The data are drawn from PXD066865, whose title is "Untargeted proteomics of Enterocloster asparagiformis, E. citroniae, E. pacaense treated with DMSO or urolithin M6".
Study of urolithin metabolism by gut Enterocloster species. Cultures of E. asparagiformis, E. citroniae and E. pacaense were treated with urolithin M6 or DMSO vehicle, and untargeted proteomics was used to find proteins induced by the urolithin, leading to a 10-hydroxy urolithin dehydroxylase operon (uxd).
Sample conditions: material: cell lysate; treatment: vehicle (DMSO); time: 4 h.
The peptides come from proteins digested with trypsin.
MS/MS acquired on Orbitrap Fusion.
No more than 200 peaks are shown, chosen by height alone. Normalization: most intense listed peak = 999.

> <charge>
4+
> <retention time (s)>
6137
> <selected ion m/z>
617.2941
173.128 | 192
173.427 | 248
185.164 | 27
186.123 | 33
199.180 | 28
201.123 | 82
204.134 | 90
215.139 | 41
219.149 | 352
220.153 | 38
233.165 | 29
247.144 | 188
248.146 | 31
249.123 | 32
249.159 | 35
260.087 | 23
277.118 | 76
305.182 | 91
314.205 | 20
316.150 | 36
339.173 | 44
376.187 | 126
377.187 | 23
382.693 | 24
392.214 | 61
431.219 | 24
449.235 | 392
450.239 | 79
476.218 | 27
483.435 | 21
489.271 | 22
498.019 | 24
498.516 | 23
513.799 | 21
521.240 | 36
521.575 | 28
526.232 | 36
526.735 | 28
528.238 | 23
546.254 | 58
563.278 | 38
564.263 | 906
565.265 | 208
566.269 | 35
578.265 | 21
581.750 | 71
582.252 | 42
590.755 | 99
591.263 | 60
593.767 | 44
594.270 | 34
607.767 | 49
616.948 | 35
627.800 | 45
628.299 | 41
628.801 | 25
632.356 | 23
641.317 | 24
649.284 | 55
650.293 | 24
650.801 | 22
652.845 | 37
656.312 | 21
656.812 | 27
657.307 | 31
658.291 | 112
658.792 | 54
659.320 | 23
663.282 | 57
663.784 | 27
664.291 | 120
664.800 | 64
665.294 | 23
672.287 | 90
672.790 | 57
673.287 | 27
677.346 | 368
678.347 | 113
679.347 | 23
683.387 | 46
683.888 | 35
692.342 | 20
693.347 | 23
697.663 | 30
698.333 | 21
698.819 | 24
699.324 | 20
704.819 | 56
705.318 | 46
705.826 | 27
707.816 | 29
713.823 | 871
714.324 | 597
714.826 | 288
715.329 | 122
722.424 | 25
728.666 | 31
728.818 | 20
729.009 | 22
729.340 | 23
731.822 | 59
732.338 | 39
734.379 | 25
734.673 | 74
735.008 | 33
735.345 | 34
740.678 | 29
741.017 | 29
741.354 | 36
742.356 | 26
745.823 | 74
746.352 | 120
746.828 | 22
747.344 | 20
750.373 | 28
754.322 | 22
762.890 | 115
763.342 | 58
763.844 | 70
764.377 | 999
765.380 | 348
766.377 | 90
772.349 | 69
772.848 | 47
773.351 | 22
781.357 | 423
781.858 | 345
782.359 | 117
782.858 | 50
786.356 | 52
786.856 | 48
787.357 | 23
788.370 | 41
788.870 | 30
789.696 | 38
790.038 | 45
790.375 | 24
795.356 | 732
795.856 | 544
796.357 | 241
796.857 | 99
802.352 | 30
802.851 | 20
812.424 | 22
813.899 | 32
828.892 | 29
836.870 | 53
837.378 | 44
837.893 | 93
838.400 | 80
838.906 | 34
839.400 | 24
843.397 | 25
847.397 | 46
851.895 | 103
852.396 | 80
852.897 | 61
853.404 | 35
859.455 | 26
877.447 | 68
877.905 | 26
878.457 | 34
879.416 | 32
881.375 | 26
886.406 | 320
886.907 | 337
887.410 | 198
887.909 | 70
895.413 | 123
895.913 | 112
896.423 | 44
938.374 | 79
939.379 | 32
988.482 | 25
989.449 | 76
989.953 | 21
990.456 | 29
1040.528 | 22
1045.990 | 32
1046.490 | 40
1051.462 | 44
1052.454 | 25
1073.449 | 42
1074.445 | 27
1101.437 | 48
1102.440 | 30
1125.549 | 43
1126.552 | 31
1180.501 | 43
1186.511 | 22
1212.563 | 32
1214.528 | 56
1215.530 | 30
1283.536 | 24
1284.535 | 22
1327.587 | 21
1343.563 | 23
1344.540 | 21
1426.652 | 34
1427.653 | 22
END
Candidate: VFELGGHTFHEGDYISLDGSTGK
Match probability: 99%
Modified residues: none | Molecular formula: C110H160N28O37 | Calculated monoisotopic mass: 2465.1499 Da | Precursor mass error: -1.1 ppm | Share of listed intensity explained: 66% | Bonds covered: 17 of 22 | Species: Enterocloster hominis | Observed mass: 2465.147 Da
Identified fragments: {"173.128": "int. IS-CO", "186.123": "y2-H2O", "201.123": "int. IS", "204.134": "y2", "219.149": "a2", "220.153": "a2 13C", "247.144": "b2", "248.146": "b2 13C", "249.123": "int. TF", "260.087": "int. DGS", "277.118": "int. FE", "305.182": "y3", "314.205": "int. ISL", "316.150": "int. SLD", "339.173": "y7^2", "376.187": "b3", "377.187": "b3 13C", "382.693": "y8^2", "392.214": "y4", "449.235": "y5", "450.239": "y5 13C", "476.218": "b13^3", "489.271": "b4", "546.254": "y6-H2O", "563.278": "b10^2", "564.263": "y6", "565.265": "y6 13C", "566.269": "y6 13C2", "627.800": "b11^2", "628.299": "b11^2 13C", "628.801": "b11^2 13C2", "656.312": "b12^2", "656.812": "b12^2 13C", "677.346": "y7", "678.347": "y7 13C", "679.347": "y7 13C2", "697.663": "y20^3", "704.819": "b13-H2O^2", "705.318": "b13-H2O^2 13C", "705.826": "b13-H2O^2 13C2", "713.823": "b13^2", "714.324": "b13^2 13C", "714.826": "b13^2 13C2", "715.329": "b13^2 13C3", "740.678": "y21^3", "741.017": "y21^3 13C", "741.354": "y21^3 13C2", "747.344": "y8-NH3", "764.377": "y8", "765.380": "y8 13C", "766.377": "y8 13C2", "786.356": "b14-H2O^2", "786.856": "b14-H2O^2 13C", "787.357": "b14-H2O^2 13C2", "789.696": "y22^3", "790.038": "y22^3 13C", "790.375": "y22^3 13C2", "795.356": "b14^2", "795.856": "b14^2 13C", "796.357": "b14^2 13C2", "796.857": "b14^2 13C3", "851.895": "b15^2", "852.396": "b15^2 13C", "852.897": "b15^2 13C2", "853.404": "b15^2 13C3", "859.455": "y9-H2O", "886.406": "b16-H2O^2", "886.907": "b16-H2O^2 13C", "887.410": "b16-H2O^2 13C2", "887.909": "b16-H2O^2 13C3", "895.413": "b16^2", "895.913": "b16^2 13C", "988.482": "b9", "989.449": "y19^2", "989.953": "y19^2 13C", "990.456": "y19^2 13C2", "1040.528": "y10", "1045.990": "y20^2", "1046.490": "y20^2 13C", "1125.549": "b10", "1126.552": "b10 13C", "1212.563": "y12"}